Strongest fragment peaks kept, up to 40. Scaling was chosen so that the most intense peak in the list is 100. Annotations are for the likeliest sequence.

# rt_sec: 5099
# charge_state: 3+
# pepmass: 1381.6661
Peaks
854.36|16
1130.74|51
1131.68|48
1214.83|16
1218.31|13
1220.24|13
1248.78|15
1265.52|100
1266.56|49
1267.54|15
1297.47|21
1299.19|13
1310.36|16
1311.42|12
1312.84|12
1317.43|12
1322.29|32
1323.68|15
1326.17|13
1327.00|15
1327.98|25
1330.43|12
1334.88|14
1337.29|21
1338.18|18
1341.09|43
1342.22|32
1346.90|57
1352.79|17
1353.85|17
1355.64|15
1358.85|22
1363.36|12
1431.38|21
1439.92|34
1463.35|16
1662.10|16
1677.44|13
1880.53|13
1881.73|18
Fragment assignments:
- 1265.52: y11
- 1463.35: y26 2+
- 1327.00: b24 2+
- 1439.92: b26 2+
- 1266.56: y11 M+1
Top candidate: [Carbamidomethyl]-AYSGSQIDILIDQGKDDEFLSNGQLLPDNFIAAC[Carbamidomethyl]TEK
Confidence: outside chance

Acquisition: Cleaved with trypsin. Fragmentation type: CID. Fragments were measured at unit resolution, so match them within 0.5 m/z.